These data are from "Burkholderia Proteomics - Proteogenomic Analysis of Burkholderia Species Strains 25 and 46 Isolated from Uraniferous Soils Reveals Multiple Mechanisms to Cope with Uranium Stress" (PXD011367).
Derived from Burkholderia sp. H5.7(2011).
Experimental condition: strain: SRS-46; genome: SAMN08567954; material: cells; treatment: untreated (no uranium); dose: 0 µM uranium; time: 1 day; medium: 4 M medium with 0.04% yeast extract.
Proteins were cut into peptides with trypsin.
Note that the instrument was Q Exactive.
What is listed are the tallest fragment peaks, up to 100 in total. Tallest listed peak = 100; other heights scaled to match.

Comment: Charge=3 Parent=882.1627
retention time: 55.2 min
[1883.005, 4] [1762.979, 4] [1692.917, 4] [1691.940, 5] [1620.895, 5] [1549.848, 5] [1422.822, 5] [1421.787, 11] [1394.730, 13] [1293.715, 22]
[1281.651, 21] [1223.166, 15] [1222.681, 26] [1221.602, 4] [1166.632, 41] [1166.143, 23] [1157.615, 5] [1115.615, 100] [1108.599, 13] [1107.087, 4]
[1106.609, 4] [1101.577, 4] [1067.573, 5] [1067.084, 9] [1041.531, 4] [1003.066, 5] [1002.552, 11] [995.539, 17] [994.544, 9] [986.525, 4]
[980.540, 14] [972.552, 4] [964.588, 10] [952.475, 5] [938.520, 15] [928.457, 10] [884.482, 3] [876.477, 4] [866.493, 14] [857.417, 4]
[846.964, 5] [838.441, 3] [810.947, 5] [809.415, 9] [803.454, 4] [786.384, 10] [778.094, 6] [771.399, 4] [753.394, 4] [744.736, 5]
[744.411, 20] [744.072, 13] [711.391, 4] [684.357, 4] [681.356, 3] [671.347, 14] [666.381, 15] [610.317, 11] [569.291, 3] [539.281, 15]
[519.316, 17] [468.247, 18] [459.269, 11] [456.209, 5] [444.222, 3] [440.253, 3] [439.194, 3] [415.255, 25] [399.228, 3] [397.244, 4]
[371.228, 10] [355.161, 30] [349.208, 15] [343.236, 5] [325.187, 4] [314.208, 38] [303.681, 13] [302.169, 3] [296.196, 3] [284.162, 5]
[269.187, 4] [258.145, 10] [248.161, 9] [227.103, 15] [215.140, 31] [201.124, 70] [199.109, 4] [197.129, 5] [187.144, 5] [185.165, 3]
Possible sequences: {"SLLTPEQIAAAQKANLESLFGLTTK": "99%"}
PTMs: none
Chemical formula: C118H198N30O38
Explained intensity: 63%
Peak assignments: int LT-CO (187.144); int LT-H2O (197.129); int TP (199.109); b(2) (201.124); int LT (215.140); int PE (227.103); y(2) (248.161); b(3)-H2O (296.196); b(3) (314.208); y(6)-NH3++ (325.187); y(3) (349.208); int PEQ (355.161); b(4)-H2O (397.244); b(4) (415.255); int TPEQ (456.209); int PEQI (468.247); y(5) (519.316); int PEQIA (539.281); int PEQIAA (610.317); y(6) (666.381); y(13)++ (711.391); y(15)++ (810.947); y(8) (866.493); p-NH3+++ (876.477); y(18)++ (938.520); y(9) (995.539); y(19)++ (1002.552); y(20)++ (1067.084); y(21)-H2O++ (1106.609); y(21)-NH3++ (1107.087); y(21)++ (1115.615); y(22)-NH3++ (1157.615); y(22)++ (1166.143); y(11) (1222.681); y(12) (1293.715); y(13) (1421.787); b(14) (1422.822); y(14) (1549.848); y(15) (1620.895); y(16) (1691.940); y(17) (1762.979)